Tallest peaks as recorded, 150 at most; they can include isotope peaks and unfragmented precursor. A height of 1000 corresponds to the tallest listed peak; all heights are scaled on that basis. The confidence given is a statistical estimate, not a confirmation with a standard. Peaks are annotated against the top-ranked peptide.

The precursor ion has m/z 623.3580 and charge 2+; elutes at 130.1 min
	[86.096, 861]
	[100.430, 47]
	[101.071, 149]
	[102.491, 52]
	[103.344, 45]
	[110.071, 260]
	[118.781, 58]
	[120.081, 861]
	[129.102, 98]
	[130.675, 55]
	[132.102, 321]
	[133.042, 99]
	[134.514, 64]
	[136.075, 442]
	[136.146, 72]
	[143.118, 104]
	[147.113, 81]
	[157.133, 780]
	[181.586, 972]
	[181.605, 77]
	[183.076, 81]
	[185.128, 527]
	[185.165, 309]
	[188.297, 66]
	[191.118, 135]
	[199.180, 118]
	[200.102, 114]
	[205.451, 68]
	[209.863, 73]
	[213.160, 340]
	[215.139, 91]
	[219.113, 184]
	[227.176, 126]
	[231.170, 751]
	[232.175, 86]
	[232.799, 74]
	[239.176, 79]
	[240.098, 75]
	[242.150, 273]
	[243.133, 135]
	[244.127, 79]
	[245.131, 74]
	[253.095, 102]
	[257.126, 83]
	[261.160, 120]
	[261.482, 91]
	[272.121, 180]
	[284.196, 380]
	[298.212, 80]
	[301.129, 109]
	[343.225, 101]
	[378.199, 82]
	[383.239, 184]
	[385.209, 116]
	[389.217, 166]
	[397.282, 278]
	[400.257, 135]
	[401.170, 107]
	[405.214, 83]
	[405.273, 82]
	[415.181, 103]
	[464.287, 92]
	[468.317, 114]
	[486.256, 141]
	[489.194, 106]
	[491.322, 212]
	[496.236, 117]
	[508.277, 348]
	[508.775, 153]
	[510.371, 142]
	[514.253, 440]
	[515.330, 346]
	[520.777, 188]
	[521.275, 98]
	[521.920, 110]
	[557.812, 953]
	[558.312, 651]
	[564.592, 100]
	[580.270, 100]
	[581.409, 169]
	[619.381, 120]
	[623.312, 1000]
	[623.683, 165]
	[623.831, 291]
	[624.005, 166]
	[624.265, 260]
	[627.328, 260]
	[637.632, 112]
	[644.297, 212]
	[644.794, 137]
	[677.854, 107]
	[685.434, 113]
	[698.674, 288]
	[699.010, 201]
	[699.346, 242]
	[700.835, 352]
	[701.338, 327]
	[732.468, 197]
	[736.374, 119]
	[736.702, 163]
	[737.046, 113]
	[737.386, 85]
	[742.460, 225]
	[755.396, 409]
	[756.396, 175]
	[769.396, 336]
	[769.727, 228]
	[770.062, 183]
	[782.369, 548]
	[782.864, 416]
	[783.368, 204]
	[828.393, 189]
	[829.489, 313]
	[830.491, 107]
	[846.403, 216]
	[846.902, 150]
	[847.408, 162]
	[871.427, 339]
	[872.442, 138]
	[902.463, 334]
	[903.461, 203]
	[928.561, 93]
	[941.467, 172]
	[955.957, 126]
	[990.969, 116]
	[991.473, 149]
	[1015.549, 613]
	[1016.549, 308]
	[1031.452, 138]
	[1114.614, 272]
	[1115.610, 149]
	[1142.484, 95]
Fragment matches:
132.102: y1 +L
231.170: y2 +V
491.322: y4 +FL
619.381: y5 +Q
732.468: y6 +L
243.133: b2 +IE
415.181: b4 +DG
514.253: b5 +V
627.328: b6 +L
755.396: b7 +Q
902.463: b8 +F
1015.549: b9 +L
1114.614: b10 +V
213.160: y2-18
496.236: b5-18
737.386: b7-18
215.139: a2
486.256: a5
272.121: int(DGV)
385.209: int(DGVL)
389.217: int(LQF)
86.096: imm. L/I
101.071: imm. Q
120.081: imm. F
232.175: y2 isotope
756.396: b7 isotope
903.461: b8 isotope
1016.549: b9 isotope
1115.610: b10 isotope
Proposed peptides:
- IEDGVLQFLVL, 0.99
Chemical formula: C59H96N12O17; Share of listed intensity explained: 29%; Bonds covered: 8 of 10; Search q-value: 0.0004; Protein: Collagen alpha-3(VI) chain (COL6A3, P12111); Position in protein: 936-946; Observed mass: 1244.701 Da

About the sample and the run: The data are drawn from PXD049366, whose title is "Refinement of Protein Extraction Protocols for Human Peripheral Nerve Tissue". Taxonomy: Homo sapiens. The sample: material: sural nerve tissue, fresh frozen; extract: 8 M urea, Bioruptor sonication. Proteolysis was carried out with trypsin. The mass spectrometer used was Orbitrap Eclipse, with HCD as the fragmentation method.